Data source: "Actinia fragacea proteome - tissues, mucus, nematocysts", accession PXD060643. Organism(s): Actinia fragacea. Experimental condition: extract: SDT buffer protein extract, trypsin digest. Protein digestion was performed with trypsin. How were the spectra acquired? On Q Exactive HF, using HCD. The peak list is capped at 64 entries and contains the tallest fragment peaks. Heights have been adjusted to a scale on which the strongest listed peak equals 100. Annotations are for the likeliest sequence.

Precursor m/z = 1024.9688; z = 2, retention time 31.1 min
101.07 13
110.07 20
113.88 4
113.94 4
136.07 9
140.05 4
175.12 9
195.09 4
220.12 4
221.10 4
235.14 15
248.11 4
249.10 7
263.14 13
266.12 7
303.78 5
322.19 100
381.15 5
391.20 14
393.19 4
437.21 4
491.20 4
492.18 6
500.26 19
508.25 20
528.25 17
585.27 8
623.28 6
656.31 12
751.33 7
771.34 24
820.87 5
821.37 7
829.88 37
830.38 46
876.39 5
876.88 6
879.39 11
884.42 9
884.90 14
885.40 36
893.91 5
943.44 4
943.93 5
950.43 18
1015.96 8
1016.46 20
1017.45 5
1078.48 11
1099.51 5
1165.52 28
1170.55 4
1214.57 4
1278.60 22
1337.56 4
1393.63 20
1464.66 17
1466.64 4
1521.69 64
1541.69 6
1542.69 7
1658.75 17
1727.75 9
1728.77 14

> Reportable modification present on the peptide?
No modifications to list.

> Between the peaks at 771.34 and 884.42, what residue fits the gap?
That is a gap of 113.08, so it matches leucine or isoleucine (L/I) (residue mass 113.08).

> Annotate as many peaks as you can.
175.12 y1 +R, 322.19 y2 +F, 437.21 y3 +D, 508.25 y4 +A, 623.28 y5 +D, 751.33 y6 +Q, 879.39 y7 +Q, 950.43 y8 +A, 1078.48 y9 +Q, 1165.52 y10 +S, 1278.60 y11 +L, 1393.63 y12 +D, 1464.66 y13 +A, 1521.69 y14 +G, 1658.75 y15 +H, 829.88 y15^2+, 893.91 y16^2+ +Q, 943.44 y17^2+ +V, 263.14 b2 +YV, 391.20 b3 +Q, 528.25 b4 +H, 585.27 b5 +G, 656.31 b6 +A, 771.34 b7 +D, 884.42 b8 +L, 1099.51 b10 +SQ, 1170.55 b11 +A, 1541.69 b14 +QQD, 1727.75 b16 +AD, 820.87 y15-18^2+, 821.37 y15-17^2+, 884.90 y16-18^2+, 885.40 y16-17^2+, 235.14 a2, 500.26 a4, 1015.96 prec-18^2+, 1016.46 prec-17^2+, 195.09 HG internal, 266.12 QH internal, 381.15 HGAD internal, 101.07 imm(Q), 110.07 imm(H), 136.07 imm(Y), 830.38 y15^2+ iso1, 1542.69 b14 iso1, 1728.77 b16 iso1

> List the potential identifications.
YVQHGADLSQAQQDADFR
Estimated confidence: 0.99